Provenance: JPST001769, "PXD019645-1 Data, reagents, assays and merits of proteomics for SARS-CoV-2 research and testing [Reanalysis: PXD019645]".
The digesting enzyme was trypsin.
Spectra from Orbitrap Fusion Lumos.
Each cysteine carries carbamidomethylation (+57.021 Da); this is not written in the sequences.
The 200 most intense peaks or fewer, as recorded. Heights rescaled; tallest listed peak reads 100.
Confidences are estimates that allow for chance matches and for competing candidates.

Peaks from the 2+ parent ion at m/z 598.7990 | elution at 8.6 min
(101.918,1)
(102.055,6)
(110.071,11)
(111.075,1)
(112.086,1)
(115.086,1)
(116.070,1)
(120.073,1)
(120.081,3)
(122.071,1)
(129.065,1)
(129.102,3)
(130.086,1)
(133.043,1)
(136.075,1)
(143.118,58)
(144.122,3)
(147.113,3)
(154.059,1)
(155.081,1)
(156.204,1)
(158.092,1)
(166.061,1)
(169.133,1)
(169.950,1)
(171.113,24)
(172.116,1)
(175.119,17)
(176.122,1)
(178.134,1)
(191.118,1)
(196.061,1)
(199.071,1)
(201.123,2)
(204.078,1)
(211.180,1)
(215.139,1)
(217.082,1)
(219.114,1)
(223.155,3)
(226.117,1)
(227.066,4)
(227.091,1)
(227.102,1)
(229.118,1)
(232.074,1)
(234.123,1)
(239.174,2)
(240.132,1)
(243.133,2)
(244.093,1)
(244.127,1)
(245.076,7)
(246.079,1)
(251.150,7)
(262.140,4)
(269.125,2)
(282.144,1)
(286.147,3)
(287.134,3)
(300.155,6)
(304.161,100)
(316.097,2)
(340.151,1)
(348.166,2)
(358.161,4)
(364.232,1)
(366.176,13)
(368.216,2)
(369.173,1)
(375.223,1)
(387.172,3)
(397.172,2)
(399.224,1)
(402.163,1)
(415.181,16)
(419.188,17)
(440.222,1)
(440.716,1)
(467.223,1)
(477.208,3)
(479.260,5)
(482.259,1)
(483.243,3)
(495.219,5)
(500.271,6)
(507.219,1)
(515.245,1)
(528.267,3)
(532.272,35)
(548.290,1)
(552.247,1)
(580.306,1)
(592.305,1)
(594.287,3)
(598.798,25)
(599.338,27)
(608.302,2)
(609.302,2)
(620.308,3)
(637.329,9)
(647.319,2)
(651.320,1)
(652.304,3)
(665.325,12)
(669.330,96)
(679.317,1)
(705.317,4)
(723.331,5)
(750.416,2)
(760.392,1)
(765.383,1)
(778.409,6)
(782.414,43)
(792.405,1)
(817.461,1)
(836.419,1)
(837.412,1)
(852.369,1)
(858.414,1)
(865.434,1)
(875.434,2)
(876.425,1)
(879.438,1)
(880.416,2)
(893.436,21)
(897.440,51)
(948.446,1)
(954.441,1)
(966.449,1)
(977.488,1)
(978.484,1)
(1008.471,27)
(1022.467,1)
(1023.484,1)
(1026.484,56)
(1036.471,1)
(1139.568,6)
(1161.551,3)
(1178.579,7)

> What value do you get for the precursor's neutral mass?
The expression (m/z − 1.00728) × 2 evaluates to 1195.583 Da.

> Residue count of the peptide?
10 residues long.

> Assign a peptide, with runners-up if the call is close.
GLEDLHLDER
Confidence in the match: firm

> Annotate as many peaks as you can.
y1 (175.12); y2 (304.16); y3 (419.19); y4 (532.27); y5 (669.33); y6 (782.41); y7 (897.44); y8 (1026.48); y9 (1139.57); b2 (171.11); b3 (300.16); b4 (415.18); b5 (528.27); b6 (665.33); b7 (778.41); b8 (893.44); y1-NH3 (158.09); y2-NH3 (287.13); y3-NH3 (402.16); y4-NH3 (515.25); y5-H2O (651.32); y5-NH3 (652.30); y6-NH3 (765.38); y7-H2O (879.44); y7-NH3 (880.42); y7-H2O 2+ (440.22); y8-H2O (1008.47); b3-H2O (282.14); b4-H2O (397.17); b6-H2O (647.32); b7-H2O (760.39); a2 (143.12); a5 (500.27); a6 (637.33); a7 (750.42); p 2+ (598.80); int. DL-CO (201.12); int. LE-CO (215.14); int. ED-CO (217.08); int. LH-CO (223.16); int. ED-H2O (227.07); int. DL (229.12); int. LE (243.13); int. ED (245.08); int. LH (251.15); int. LED-H2O (340.15); int. LED (358.16); int. LHL (364.23); int. DLH (366.18); int. DLHL (479.26); int. EDLH (495.22); imm. E (102.06); imm. H (110.07); imm. R-NH3 (112.09); imm. H 13C (111.08); a2 13C (144.12); b2 13C (172.12); y1 13C (176.12); int. ED 13C (246.08)

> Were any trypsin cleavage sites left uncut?
Zero missed sites.

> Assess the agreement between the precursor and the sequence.
A theoretical m/z of 598.7989 puts the error at +0.1 ppm.

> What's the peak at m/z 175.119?
Peak m/z 175.119 -> y1: the last residue (R), charge 1+.